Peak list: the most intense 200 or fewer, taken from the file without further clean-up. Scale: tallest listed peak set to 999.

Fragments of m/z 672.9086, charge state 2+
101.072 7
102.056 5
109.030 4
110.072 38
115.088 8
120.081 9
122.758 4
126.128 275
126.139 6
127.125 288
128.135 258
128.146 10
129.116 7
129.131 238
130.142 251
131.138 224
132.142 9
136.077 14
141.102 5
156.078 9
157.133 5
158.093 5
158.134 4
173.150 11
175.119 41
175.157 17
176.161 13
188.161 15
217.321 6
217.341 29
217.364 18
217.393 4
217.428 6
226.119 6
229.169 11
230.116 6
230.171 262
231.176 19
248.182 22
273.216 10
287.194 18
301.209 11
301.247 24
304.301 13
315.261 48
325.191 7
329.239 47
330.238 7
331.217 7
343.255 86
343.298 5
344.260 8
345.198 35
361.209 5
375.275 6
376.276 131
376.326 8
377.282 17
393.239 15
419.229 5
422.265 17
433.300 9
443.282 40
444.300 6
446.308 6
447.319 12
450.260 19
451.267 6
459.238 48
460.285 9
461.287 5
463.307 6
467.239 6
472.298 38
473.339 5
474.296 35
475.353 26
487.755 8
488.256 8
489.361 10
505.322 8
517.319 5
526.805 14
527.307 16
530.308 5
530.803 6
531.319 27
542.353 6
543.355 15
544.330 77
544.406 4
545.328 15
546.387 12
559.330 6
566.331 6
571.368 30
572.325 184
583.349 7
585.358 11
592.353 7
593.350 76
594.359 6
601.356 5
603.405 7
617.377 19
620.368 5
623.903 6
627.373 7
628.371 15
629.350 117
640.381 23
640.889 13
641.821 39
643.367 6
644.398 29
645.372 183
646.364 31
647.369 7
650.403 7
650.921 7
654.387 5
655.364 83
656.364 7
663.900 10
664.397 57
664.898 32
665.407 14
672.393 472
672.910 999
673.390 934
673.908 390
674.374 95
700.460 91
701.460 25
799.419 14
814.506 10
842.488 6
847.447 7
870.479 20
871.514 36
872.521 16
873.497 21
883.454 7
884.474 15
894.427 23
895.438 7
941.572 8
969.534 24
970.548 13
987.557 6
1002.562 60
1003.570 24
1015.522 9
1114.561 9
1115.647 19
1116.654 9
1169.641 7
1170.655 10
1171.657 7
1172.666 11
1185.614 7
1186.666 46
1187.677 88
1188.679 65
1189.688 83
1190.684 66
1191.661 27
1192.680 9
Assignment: [TMT6plex]-IMGNPQVK[TMT6plex]
Reliability: 0.99
Molecular formula: C54[13C]8H107N13[15N]2O15S
Monoisotopic mass: 1343.8001 Da
Matched intensity: 47%
Cleavages seen: 7 of 7
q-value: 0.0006
Precursor neutral mass: 1343.803 Da
Termini: one end was not made by the enzyme
Annotated peaks:
y1	376.28
y2	475.35
y3	603.41
y4	700.46
y5	814.51
y6	871.51
y7	1002.56
b1	343.26
b2	474.30
b3	531.32
b4	645.37
b6	870.48
b7	969.53
a1	315.26
a2	446.31
prec-H2O++	663.90
prec-NH3++	664.40
prec++	672.91
immonium Q	101.07
tag ion	230.17
reporter ion	126.13
reporter ion	127.13
reporter ion	128.14
reporter ion	129.13
reporter ion	130.14
reporter ion	131.14
reporter ion 13C	132.14
tag ion 13C	231.18
b1 13C	344.26
y1 13C	377.28
prec-NH3++ 13C	664.90
y4 13C	701.46
y6 13C	872.52
y7 13C	1003.57

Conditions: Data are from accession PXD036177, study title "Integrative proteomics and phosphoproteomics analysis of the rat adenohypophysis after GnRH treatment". Species sampled: Rattus norvegicus. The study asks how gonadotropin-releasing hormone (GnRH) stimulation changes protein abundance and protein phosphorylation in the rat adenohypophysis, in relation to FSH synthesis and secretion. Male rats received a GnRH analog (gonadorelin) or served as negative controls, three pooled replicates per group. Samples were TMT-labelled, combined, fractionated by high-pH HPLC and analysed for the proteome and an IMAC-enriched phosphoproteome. Sample conditions: material: adenohypophysis; multiplexed conditions: negative control and GnRH (gonadorelin) treated. The protease used was trypsin. The instrument in this experiment was Q Exactive HF; ions were fragmented by HCD.